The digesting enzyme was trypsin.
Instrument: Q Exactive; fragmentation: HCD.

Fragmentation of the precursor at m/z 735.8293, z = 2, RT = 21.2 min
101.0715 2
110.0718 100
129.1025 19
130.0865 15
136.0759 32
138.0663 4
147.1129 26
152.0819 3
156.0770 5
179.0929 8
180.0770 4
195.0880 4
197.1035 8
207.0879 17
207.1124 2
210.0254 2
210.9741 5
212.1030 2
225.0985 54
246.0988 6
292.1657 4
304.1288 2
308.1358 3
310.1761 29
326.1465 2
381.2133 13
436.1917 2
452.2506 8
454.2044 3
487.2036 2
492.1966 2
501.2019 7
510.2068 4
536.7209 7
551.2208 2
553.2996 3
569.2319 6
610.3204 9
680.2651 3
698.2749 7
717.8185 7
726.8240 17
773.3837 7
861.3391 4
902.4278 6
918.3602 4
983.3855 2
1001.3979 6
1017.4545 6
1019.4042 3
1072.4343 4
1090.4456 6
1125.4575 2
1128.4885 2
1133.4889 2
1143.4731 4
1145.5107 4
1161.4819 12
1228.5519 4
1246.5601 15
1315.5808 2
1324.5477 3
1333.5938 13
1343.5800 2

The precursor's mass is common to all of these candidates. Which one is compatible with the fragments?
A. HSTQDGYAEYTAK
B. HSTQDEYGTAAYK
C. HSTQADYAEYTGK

B, peptide HSTQDEYGTAAYK.

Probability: 0.99
Ion assignments: 110.0718 immonium H, 225.0985 b2, 136.0759 immonium Y, 310.1761 y2, 147.1129 y1, 129.1025 y1-H2O, 207.0879 b2-H2O, 726.8240 precursor-H2O 2+, 1246.5601 y11, 130.0865 y1-NH3, 1333.5938 y12, 381.2133 y3, 1161.4819 b11, 610.3204 y6, 197.1035 a2, 452.2506 y4, 773.3837 y7, 698.2749 b6, 501.2019 b9-H2O 2+, 536.7209 b10-H2O 2+, 1017.4545 y9, 569.2319 b5, 902.4278 y8, 1001.3979 b9-H2O, 1090.4456 b10, 292.1657 y2-H2O, 861.3391 b7, 918.3602 b8, 1143.4731 b11-H2O, 1228.5519 y11-H2O, 1072.4343 b10-H2O, 1145.5107 y10, 510.2068 b9 2+, 553.2996 y5, 308.1358 b3-H2O, 454.2044 b4, 680.2651 b6-H2O, 1019.4042 b9, 1324.5477 b12, 1128.4885 y10-NH3, 326.1465 b3, 101.0715 immonium Q, 551.2208 b5-H2O, 436.1917 b4-H2O, 1315.5808 y12-H2O, 1133.4889 a11